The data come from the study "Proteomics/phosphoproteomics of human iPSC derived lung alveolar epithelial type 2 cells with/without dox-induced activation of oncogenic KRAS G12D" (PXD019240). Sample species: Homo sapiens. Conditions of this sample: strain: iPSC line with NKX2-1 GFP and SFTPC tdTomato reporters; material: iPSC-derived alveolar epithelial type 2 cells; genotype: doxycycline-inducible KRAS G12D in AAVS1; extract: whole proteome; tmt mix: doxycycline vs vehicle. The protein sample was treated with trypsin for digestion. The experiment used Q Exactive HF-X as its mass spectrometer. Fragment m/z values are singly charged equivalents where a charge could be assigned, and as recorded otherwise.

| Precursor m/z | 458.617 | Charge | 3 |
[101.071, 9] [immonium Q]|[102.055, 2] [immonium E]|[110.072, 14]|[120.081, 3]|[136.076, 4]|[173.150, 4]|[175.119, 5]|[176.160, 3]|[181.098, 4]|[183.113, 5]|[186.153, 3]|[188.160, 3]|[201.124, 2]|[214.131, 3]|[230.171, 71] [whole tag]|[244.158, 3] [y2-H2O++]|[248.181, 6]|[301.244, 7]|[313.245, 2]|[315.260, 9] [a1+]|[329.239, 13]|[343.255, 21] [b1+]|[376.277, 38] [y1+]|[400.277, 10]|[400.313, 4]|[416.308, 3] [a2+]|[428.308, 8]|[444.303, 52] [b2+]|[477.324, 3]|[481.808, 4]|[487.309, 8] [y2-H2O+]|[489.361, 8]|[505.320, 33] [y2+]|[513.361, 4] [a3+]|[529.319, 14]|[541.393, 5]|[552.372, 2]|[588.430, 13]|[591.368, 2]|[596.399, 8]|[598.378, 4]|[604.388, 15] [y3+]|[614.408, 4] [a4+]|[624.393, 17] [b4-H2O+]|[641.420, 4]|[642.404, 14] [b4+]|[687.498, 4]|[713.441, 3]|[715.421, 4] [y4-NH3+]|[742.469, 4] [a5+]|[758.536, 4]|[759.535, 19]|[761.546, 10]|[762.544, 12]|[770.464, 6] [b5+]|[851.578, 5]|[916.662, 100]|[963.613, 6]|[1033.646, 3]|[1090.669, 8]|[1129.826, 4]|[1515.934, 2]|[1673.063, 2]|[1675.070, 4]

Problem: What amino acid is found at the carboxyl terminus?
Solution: It is lysine (K).

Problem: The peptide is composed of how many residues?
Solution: 8 residues.

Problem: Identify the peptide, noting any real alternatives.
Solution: [+229.1629]-ITPTQVEK[+229.1629] - very high

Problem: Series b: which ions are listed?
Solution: b1, b2, b4 and b5.